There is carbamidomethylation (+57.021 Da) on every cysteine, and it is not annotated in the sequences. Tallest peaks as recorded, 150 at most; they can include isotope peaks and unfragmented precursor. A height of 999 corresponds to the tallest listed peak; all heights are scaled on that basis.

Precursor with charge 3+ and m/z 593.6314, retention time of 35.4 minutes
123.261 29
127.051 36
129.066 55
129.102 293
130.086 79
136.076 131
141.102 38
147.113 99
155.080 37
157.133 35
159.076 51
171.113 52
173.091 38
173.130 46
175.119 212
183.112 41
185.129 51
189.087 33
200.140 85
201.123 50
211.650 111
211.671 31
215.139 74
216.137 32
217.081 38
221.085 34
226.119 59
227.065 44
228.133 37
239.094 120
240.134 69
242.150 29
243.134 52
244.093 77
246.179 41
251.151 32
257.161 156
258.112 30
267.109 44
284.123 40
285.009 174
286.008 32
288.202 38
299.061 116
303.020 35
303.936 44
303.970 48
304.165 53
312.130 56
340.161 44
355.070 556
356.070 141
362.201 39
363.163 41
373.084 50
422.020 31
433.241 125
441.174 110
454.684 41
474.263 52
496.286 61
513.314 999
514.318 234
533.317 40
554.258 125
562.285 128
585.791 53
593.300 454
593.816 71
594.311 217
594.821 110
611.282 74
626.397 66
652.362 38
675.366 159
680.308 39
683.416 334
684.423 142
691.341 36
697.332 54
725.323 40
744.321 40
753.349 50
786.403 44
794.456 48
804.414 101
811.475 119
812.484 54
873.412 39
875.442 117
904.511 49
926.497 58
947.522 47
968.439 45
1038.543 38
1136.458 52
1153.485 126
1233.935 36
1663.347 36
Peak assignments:
mz,ion
175.119,y1
288.202,y2
513.314,y4
257.161,y4 2+
626.397,y5
683.416,y6
811.475,y7
926.497,y8
312.130,b3
441.174,b4
554.258,b5
611.282,b6
725.323,b7
363.163,b7 2+
1153.485,b11
496.286,y4-NH3
794.456,y7-NH3
1136.458,b11-NH3
514.318,y4 M+1
684.423,y6 M+1
812.484,y7 M+1
Peptide call: SSHELGNQDQGIPQLR
Confidence in the match: very strong
Calculated monoisotopic mass: 1777.8707 Da; Precursor mass error: +0.9 ppm; Matched intensity: 35%; Bonds covered: 12 of 15; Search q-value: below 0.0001; Protein match: GTPase IMAP family member 4 (Gimap4, Q99JY3); Species: Mus musculus

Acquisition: Species of origin: Mus musculus. The proteins underwent trypsin digestion. The measurements used Q Exactive HF as the mass spectrometer and HCD for fragmentation.